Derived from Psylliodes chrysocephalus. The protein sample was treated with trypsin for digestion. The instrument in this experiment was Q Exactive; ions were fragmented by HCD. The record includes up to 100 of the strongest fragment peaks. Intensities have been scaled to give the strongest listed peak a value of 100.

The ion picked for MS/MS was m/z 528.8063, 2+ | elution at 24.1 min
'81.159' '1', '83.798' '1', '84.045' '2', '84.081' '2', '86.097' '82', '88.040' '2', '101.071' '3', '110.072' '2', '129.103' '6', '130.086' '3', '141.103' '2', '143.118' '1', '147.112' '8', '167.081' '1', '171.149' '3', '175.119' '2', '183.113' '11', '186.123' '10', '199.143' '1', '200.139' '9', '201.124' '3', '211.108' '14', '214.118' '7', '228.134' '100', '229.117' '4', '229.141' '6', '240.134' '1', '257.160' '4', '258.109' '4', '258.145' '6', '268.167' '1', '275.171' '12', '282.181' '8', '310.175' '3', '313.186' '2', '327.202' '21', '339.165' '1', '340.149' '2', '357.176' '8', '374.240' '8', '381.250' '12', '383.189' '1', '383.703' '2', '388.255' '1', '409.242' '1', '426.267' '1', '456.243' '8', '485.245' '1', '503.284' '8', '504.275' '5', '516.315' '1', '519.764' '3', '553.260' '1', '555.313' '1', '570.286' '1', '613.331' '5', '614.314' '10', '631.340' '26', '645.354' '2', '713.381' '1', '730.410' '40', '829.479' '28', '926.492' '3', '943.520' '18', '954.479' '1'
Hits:
1. INVVQEVQK | 99%
Modifications: none | Molecular formula: C46H81N13O15 | Precursor mass error: +0.5 ppm | Backbone bonds with an ion: 8 of 8 | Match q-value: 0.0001 | Species: Psylliodes chrysocephalus | Measured neutral mass: 1055.598 Da | Residues whose order the peaks leave open: none
Peak assignments: 84.045 is immonium E-H2O | 84.081 is immonium K-NH3 | 86.097 is immonium L/I | 101.071 is immonium Q | 129.103 is y1-H2O | 130.086 is y1-NH3 | 147.112 is y1 | 171.149 is int(VV-CO) | 186.123 is int(NV-CO) | 199.143 is int(VV) | 200.139 is a2 | 201.124 is int(EV-CO) | 211.108 is b2-NH3 | 214.118 is int(NV) | 228.134 is b2 | 229.117 is int(EV) | 257.160 is y2-H2O | 258.109 is int(QE) | 258.145 is y2-NH3 | 275.171 is y2 | 310.175 is b3-NH3 | 313.186 is int(NVV) | 327.202 is b3 | 339.165 is int(VQE-H2O) | 357.176 is int(VQE) | 374.240 is y3 | 409.242 is b4-NH3 | 426.267 is b4 | 456.243 is int(VVQE) | 503.284 is y4 | 613.331 is y5-H2O | 614.314 is y5-NH3 | 631.340 is y5 | 713.381 is y6-NH3 | 730.410 is y6 | 829.479 is y7 | 926.492 is y8-NH3 | 943.520 is y8